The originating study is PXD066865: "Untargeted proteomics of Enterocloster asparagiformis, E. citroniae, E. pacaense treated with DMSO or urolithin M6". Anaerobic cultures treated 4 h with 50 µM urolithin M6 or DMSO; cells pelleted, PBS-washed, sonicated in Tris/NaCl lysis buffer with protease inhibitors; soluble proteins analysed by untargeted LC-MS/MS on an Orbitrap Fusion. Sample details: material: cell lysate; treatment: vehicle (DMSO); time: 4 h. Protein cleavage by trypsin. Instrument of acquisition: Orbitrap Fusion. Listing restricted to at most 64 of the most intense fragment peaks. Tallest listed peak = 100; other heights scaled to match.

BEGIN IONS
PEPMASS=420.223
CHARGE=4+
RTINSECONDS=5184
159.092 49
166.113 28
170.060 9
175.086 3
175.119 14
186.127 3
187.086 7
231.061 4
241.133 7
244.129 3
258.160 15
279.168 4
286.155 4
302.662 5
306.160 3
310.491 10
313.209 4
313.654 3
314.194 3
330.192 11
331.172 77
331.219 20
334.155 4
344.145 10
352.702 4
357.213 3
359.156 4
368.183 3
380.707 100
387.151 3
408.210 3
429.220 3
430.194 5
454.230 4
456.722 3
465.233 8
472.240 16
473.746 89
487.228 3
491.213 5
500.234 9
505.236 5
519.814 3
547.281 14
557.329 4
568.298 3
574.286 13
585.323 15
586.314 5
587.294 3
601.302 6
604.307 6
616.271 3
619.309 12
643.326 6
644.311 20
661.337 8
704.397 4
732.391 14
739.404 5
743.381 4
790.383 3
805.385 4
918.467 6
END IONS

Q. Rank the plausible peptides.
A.
1. IKDDLFWVGGTDRR (prob. 0.99)

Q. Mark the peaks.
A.
m/z 159.092: immonium W
m/z 166.113: y2++
m/z 175.119: y1
m/z 231.061: int. DD
m/z 244.129: int. KD
m/z 258.160: int. WV-CO
m/z 286.155: int. WV
m/z 302.662: y5++
m/z 306.160: int. FW-CO
m/z 313.209: y2-H2O
m/z 314.194: y2-NH3
m/z 331.172: y6++
m/z 331.219: y2
m/z 334.155: int. FW
m/z 344.145: int. DDL
m/z 357.213: b3
m/z 359.156: int. KDD
m/z 380.707: y7++
m/z 429.220: y3-NH3
m/z 454.230: b4-H2O
m/z 465.233: y8-NH3++
m/z 472.240: b4
m/z 473.746: y8++
m/z 491.213: int. DDLF
m/z 547.281: y9++
m/z 557.329: a5
m/z 568.298: b5-NH3
m/z 585.323: b5
m/z 587.294: y5-NH3
m/z 643.326: y6-H2O
m/z 644.311: y6-NH3
m/z 661.337: y6
m/z 704.397: a6
m/z 732.391: b6
m/z 743.381: y7-NH3
m/z 918.467: b7

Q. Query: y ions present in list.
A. y1, y2, y5, y6, y7, y8 and y9.

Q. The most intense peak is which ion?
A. You are looking at y7++ at m/z 380.707, which corresponds to the last 7 residues (VGGTDRR), charge 2+.

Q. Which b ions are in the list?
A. b3, b4, b5, b6 and b7.

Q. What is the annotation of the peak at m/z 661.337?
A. Ion y6 is the peak at m/z 661.337: the last 6 residues (GGTDRR), charge 1+.